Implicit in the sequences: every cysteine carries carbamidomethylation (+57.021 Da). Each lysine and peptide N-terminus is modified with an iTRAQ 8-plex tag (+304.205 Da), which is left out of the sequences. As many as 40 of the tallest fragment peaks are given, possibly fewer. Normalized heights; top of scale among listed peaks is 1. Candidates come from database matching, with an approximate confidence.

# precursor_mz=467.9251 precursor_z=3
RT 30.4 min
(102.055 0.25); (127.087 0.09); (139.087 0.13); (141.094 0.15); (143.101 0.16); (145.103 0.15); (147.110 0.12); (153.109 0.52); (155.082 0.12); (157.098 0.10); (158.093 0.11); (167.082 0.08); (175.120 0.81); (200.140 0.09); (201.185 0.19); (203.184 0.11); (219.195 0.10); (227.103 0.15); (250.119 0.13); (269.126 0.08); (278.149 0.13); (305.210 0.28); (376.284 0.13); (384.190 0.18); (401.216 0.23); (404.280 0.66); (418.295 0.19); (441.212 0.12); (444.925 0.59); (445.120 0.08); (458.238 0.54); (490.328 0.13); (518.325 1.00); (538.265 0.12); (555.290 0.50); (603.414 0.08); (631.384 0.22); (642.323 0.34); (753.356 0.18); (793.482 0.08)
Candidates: {"VNLESPGPER": "99%"}
Mods: only the fixed ones
Elemental formula: C53[13C]7H100N17[15N]O20
Monoisotopic mass: 1400.7566 Da
Precursor error: -2.3 ppm
Matched intensity: 65%
Backbone bonds with an ion: 7 of 9
Protein: Neurosecretory protein VGF (Vgf, P20156)
Residues: 198-207
Fragment annotation: {"175.120": "y1", "401.216": "y3", "458.238": "y4", "555.290": "y5", "278.149": "y5^2", "642.323": "y6", "404.280": "b1", "518.325": "b2", "158.093": "y1-NH3", "384.190": "y3-NH3", "441.212": "y4-NH3", "538.265": "y5-NH3", "753.356": "y7-H2O", "376.284": "a1", "490.328": "a2", "603.414": "a3", "127.087": "int(PG-CO)", "155.082": "int(PG)", "227.103": "int(PE)", "102.055": "Imm-E", "305.210": "intact tag"}

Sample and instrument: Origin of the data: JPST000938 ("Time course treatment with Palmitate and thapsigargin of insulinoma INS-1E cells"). Sample origin: Rattus rattus. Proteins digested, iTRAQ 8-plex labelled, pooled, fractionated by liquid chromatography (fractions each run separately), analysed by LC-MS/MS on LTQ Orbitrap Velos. Experimental condition: material: INS-1E insulinoma cells; strain: INS-1E. Digestion: trypsin. MS2 spectra: HCD, acquired on LTQ Orbitrap Velos.